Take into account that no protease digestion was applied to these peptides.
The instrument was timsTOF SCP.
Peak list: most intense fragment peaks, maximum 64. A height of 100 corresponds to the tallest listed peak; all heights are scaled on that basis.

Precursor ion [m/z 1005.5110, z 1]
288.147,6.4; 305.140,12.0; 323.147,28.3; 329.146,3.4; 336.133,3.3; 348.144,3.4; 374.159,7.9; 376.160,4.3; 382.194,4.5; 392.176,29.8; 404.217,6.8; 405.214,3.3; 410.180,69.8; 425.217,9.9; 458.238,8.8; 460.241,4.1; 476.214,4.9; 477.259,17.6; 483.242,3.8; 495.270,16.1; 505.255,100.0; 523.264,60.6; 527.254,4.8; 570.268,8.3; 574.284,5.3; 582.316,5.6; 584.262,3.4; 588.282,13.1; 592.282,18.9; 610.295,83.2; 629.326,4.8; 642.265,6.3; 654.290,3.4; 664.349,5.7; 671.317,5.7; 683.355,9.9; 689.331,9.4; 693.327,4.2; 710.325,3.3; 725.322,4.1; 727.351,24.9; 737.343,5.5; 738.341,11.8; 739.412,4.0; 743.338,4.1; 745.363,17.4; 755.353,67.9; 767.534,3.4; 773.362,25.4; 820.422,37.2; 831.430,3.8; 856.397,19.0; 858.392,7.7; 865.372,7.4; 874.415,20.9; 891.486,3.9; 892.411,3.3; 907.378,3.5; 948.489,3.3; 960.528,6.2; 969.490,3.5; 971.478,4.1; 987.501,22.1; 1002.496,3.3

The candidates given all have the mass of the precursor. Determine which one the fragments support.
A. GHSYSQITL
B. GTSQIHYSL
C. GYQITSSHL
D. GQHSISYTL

D
For the b and y ions, the match counts are 3 for A, 4 for B, 3 for C and 10 for D.

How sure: near certain
Peak labels: 323.15 is b3; 410.18 is b4; 425.22 is HSIS internal; 483.24 is y4; 495.27 is a5; 505.26 is b5-H2O; 523.26 is b5; 592.28 is b6-H2O; 610.30 is b6; 683.36 is y6; 745.36 is a7; 755.35 is b7-H2O; 773.36 is b7; 820.42 is y7; 856.40 is b8-H2O; 874.42 is b8; 948.49 is y8; 987.50 is precursor-H2O